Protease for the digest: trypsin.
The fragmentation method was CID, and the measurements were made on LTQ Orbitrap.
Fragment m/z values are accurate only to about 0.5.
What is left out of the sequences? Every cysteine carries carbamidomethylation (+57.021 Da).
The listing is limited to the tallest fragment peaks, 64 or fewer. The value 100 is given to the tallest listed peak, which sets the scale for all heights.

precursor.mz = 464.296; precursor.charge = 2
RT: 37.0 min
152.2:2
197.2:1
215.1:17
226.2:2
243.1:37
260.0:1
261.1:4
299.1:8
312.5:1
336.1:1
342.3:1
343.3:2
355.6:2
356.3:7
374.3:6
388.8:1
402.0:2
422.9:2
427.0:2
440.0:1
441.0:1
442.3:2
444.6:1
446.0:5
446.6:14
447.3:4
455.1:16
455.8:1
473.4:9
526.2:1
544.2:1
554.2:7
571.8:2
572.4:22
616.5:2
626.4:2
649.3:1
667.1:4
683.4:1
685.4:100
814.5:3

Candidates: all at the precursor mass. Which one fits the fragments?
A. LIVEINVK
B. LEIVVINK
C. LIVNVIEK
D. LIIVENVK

Best fit: B
Tally of matched b and y ions: 3 for A, 12 for B, 3 for C and 1 for D.

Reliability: confident
Peak identities: 215.1: a2 | 243.1: b2 | 261.1: y2 | 374.3: y3 | 473.4: y4 | 554.2: b5 | 572.4: y5 | 685.4: y6 | 814.5: y7